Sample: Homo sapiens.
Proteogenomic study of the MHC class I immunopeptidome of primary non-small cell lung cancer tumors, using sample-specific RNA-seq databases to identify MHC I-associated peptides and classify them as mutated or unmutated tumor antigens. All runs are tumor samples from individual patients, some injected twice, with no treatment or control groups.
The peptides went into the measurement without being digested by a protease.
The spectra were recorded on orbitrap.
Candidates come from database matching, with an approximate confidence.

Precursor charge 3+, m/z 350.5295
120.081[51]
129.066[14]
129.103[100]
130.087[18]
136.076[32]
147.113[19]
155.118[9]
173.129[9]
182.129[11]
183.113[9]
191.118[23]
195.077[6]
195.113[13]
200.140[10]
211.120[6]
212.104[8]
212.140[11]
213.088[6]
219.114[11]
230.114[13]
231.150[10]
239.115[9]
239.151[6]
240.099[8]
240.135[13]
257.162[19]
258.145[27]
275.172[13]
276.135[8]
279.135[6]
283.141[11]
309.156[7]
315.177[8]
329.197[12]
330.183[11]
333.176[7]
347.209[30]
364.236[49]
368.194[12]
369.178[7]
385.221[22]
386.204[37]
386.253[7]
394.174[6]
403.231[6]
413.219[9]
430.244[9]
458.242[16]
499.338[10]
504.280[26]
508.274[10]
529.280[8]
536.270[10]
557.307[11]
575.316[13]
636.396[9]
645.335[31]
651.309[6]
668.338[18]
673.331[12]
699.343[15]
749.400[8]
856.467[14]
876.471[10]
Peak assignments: 147.11 y1 +K, 275.17 y2 +Q, 403.23 y3 +Q, 504.28 y4 +T, 575.32 y5 +A, 200.14 b2 +KA, 347.21 b3 +F, 129.10 y1-H2O, 130.09 y1-NH3, 257.16 y2-H2O, 258.15 y2-NH3, 385.22 y3-H2O, 386.20 y3-NH3, 557.31 y5-H2O, 182.13 b2-H2O, 183.11 b2-NH3, 329.20 b3-H2O, 330.18 b3-NH3, 458.24 b4-NH3, 529.28 b5-NH3, 315.18 b6-H2O^2, 120.08 immonium F
Proposed sequence: KAFQATQQK (99%)
Modifications: none | Molecular formula: C46H76N14O14 | Theoretical neutral mass: 1048.5665 Da | Intensity explained: 49% | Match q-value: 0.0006 | From protein: Histone-lysine N-methyltransferase SETD7 (SETD7, Q8WTS6) | Taxon: Homo sapiens